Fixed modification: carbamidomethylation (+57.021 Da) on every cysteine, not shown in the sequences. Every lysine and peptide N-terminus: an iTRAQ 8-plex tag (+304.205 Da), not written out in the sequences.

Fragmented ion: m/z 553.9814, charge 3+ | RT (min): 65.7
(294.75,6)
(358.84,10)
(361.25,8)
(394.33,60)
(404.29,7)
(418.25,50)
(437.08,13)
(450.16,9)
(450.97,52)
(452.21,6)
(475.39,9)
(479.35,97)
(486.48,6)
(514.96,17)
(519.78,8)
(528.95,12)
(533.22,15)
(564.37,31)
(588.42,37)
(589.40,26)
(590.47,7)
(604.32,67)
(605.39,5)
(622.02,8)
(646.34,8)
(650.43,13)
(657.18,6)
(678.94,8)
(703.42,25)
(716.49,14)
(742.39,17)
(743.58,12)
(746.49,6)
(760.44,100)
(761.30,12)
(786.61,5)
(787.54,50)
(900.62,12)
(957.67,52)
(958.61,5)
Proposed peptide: VALQALGVADGGER (confidence 99%)
Monoisotopic mass: 1658.9258 Da
Share of listed intensity explained: 88%
Bonds covered: 12 of 13
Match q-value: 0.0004
Ions assigned: 294.75 -> b3++, 358.84 -> b4++, 361.25 -> y3+, 394.33 -> b5++, 404.29 -> b1+, 418.25 -> y4+, 437.08 -> y9++, 450.97 -> b6++, 475.39 -> b2+, 479.35 -> b7++, 519.78 -> b8-H2O++, 528.95 -> b8++, 533.22 -> y5+, 564.37 -> b9++, 588.42 -> b3+, 604.32 -> y6+, 605.39 -> y6+ iso1, 622.02 -> b10++, 650.43 -> b11++, 678.94 -> b12++, 703.42 -> y7+, 716.49 -> b4+, 742.39 -> y8-H2O+, 760.44 -> y8+, 761.30 -> y8+ iso1, 787.54 -> b5+, 900.62 -> b6+, 957.67 -> b7+, 958.61 -> b7+ iso1

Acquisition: The sample originates from Rattus rattus. Experimental condition: material: INS-1E insulinoma cells; strain: INS-1E. Proteins were cut into peptides with trypsin. The fragmentation method was CID, and the measurements were made on LTQ Orbitrap Velos. Fragment tolerance: 0.5 m/z.